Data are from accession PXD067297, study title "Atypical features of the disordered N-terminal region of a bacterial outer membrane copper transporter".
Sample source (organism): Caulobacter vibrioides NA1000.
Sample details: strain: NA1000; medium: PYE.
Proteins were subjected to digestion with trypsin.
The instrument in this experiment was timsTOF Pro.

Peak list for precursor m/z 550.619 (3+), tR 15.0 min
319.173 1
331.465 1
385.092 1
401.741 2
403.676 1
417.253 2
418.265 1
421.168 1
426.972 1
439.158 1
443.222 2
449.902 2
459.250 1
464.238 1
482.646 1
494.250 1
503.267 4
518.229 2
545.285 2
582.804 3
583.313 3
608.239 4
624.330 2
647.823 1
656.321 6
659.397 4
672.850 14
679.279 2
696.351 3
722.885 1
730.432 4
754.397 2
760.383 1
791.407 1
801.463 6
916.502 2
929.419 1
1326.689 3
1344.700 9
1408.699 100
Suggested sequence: AAVPM[Oxidation]TFDAAGK[Carbamidomethyl]NKR
Confidence in the match: 0.65
Runners-up: AAVPM[Oxidation]TFDAAGKNK[Carbamidomethyl]R - 0.05; anything else - 0.30
Measured neutral mass: 1648.835 Da
Fragment matches, assuming the first: 417.253 [y3] | 659.397 [y5] | 730.432 [y6] | 801.463 [y7] | 916.502 [y8] | 582.804 [y10++] | 656.321 [y11++] | 1408.699 [y12] | 754.397 [y13++] | 624.330 [y11-CH4SO++] | 647.823 [y11-NH3++] | 1344.700 [y12-CH4SO] | 696.351 [y12-NH3++] | 608.239 [int(PM[Oxidation]TFD)] | 679.279 [int(PM[Oxidation]TFDA)]